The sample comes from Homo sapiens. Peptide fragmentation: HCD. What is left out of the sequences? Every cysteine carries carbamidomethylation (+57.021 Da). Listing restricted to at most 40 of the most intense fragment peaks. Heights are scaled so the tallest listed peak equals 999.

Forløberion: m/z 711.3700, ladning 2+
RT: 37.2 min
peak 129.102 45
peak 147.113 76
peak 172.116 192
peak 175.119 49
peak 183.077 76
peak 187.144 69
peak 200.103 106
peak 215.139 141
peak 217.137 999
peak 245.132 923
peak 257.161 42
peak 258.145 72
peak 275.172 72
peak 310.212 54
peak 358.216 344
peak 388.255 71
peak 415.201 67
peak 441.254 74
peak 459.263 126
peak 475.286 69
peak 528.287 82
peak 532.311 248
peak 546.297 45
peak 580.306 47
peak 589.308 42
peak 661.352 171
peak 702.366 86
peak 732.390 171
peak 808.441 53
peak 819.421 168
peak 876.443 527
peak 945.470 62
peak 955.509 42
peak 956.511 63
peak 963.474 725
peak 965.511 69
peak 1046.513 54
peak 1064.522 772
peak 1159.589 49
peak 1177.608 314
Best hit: MLLTSGSAEGSLQK
Assignment confidence: high
Mods: none | Formula: C59H104N16O22S | Calculated monoisotopic mass: 1420.7232 Da | Intensity explained: 90% | Bond coverage: 12 of 13 | Neutral mass: 1420.725 Da | Order not shown by the fragments: M1-L2
Fragment ions:
peak 129.102 45 y(1)-H2O
peak 147.113 76 y(1)
peak 172.116 192 n/a
peak 175.119 49 n/a
peak 183.077 76 n/a
peak 187.144 69 internal-LT-CO
peak 200.103 106 n/a
peak 215.139 141 internal-LT
peak 217.137 999 a(2)
peak 245.132 923 b(2)
peak 257.161 42 y(2)-H2O
peak 258.145 72 y(2)-NH3
peak 275.172 72 y(2)
peak 310.212 54 n/a
peak 358.216 344 b(3)
peak 388.255 71 y(3)
peak 415.201 67 n/a
peak 441.254 74 b(4)-H2O
peak 459.263 126 b(4)
peak 475.286 69 y(4)
peak 528.287 82 b(5)-H2O
peak 532.311 248 y(5)
peak 546.297 45 b(5)
peak 580.306 47 y(12)-H2O^2
peak 589.308 42 y(12)^2
peak 661.352 171 y(6)
peak 702.366 86 precursor-H2O^2
peak 732.390 171 y(7)
peak 808.441 53 n/a
peak 819.421 168 y(8)
peak 876.443 527 y(9)
peak 945.470 62 y(10)-H2O
peak 955.509 42 n/a
peak 956.511 63 n/a
peak 963.474 725 y(10)
peak 965.511 69 n/a
peak 1046.513 54 y(11)-H2O
peak 1064.522 772 y(11)
peak 1159.589 49 y(12)-H2O
peak 1177.608 314 y(12)